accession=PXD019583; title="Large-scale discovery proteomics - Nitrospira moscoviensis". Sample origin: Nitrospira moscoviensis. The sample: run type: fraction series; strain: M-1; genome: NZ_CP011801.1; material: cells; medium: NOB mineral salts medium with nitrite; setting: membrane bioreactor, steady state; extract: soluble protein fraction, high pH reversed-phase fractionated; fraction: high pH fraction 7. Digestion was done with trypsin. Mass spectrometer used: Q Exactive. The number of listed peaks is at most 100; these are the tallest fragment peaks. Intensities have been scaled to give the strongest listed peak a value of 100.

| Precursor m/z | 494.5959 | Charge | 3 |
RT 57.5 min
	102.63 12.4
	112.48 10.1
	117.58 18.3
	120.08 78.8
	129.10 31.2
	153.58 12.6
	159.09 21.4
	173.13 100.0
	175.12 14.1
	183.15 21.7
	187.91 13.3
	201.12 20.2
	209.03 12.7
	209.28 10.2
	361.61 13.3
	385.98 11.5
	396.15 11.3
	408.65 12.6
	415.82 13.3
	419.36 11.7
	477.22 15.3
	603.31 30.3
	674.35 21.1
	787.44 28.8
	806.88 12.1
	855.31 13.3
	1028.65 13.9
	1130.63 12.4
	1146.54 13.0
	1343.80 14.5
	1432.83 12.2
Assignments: 175.12 (y1), 603.31 (y6), 674.35 (y7), 787.44 (y8), 201.12 (b2), 173.13 (a2), 120.08 (F immonium)
Match: SIFTM[+15.9949]VLAGGKGER [probable, 90%]
Modified residues: oxidation on M5; Elemental formula: C64H108N18O20S; Calculated monoisotopic mass: 1480.7708 Da; Precursor error: -3.3 ppm; Cleavages seen: 5 of 13; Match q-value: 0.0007; Source protein: Glucose-1-phosphate adenylyltransferase (glgC1, A0A0K2GD78); Measured neutral mass: 1480.766 Da; Order taken from the database: S1-I2, F3-V6, G9-E13